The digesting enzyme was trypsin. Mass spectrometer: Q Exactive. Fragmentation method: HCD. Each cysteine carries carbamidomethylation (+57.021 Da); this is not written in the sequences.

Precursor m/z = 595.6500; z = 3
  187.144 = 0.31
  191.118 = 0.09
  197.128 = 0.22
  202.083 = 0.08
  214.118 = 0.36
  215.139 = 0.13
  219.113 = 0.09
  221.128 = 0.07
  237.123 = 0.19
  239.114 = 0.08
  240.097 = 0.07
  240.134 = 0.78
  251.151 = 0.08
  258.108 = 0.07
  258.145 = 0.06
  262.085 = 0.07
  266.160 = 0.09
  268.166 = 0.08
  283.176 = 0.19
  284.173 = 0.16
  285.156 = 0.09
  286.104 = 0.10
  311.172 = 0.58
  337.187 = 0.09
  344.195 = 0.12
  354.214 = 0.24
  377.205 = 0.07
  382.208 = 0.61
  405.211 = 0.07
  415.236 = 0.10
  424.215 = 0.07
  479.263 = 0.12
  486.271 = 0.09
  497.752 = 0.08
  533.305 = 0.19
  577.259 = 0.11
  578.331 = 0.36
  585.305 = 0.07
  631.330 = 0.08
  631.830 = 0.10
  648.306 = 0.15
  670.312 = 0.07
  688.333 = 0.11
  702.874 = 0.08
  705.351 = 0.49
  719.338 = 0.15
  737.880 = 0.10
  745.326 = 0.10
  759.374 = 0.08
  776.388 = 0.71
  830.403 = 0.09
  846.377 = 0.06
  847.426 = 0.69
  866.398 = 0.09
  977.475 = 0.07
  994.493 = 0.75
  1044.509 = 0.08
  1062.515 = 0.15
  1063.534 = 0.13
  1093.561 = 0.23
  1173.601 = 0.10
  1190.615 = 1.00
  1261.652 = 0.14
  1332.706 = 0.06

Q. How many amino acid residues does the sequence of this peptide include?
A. Residue count: 19.

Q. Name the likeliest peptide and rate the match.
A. AAAPAAAAPVFAAGDRTEK (high, 99%)

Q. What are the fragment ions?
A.
ion	m/z
y(3)	377.205
y(4)	533.305
y(6)	705.351
y(7)	776.388
y(8)	847.426
y(8)²⁺	424.215
y(9)	994.493
y(9)²⁺	497.752
y(10)	1093.561
y(11)	1190.615
y(12)	1261.652
y(12)²⁺	631.330
y(15)²⁺	737.880
b(3)	214.118
b(4)	311.172
b(5)	382.208
y(2)-H2O	258.145
y(8)-NH3	830.403
y(9)-NH3	977.475
a(4)	283.176
a(5)	354.214
FA-CO internal	191.118
PV internal	197.128
FA internal	219.113
AAP internal	240.134
APV internal	268.166
AAAA internal	285.156
PVF internal	344.195
APVF internal	415.236
PAAAAP internal	479.263
PVFAA internal	486.271
y(12)²⁺+i	631.830

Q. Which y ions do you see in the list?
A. y3, y4, y6, y7, y8, y9, y10, y11, y12 and y15.

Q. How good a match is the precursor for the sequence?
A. The calculated m/z is 595.6478, so the error is +3.6 ppm.

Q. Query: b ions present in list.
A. b3, b4 and b5.

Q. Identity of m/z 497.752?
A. The peak at m/z 497.752 is y(9)²⁺: the last 9 residues (FAAGDRTEK), charge 2+.